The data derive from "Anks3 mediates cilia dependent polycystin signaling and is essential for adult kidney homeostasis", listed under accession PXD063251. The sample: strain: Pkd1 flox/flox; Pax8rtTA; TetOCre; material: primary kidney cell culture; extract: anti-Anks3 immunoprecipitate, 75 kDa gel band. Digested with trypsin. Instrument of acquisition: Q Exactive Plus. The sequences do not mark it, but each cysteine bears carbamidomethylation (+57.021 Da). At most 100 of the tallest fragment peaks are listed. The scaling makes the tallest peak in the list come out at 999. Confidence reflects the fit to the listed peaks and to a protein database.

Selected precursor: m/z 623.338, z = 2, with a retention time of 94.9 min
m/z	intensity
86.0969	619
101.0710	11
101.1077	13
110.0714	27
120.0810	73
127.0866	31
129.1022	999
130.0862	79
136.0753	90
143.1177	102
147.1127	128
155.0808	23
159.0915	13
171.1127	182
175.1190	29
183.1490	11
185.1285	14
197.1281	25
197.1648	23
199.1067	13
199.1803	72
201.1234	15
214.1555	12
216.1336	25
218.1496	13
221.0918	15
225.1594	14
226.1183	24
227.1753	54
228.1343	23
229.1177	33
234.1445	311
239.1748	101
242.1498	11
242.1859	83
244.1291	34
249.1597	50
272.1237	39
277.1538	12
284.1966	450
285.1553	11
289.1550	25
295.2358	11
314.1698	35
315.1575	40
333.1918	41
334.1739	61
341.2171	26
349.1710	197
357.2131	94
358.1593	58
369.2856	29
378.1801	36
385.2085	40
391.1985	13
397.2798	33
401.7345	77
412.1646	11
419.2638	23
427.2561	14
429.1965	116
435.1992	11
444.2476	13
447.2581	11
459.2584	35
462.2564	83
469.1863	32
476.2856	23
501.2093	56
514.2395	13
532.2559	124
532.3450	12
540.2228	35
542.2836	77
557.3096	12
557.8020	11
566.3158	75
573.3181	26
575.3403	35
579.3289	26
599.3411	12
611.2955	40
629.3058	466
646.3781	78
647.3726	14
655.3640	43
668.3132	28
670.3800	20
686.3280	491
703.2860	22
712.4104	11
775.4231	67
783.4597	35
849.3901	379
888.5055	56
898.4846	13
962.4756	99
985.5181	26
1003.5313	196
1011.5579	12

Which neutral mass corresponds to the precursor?
1244.661 Da [(m/z − 1.00728) × 2].

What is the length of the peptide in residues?
It contains 12 residues.

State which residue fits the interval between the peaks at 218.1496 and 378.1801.
The observed gap, 160.0305, agrees with the residue mass of cysteine (C) with carbamidomethylation, 160.0306.

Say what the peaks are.
immonium L/I (86.10), immonium K (101.11), int GP-CO (127.09), y1-H2O (129.10), y1-NH3 (130.09), immonium Y (136.08), a2 (143.12), y1 (147.11), int GP (155.08), b2 (171.11), int LL-CO (199.18), y2-NH3 (201.12), y2 (218.15), int YG (221.09), int LL (227.18), int LY-CO (249.16), int LY (277.15), b3 (284.20), y6^2 (315.16), int LYG (334.17), a4 (369.29), y3 (378.18), b4 (397.28), int PPGC (412.16), y4 (435.20), int LLYG (447.26), y5 (532.26), y6 (629.31), y7 (686.33), y8 (849.39), y9 (962.48)

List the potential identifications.
GLLLYGPPGCAK 99%

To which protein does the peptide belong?
ATPase family gene 2 protein homolog B (Afg2b, A0A7N9VSG0), residues 495 to 506.

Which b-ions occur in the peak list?
b2, b3 and b4.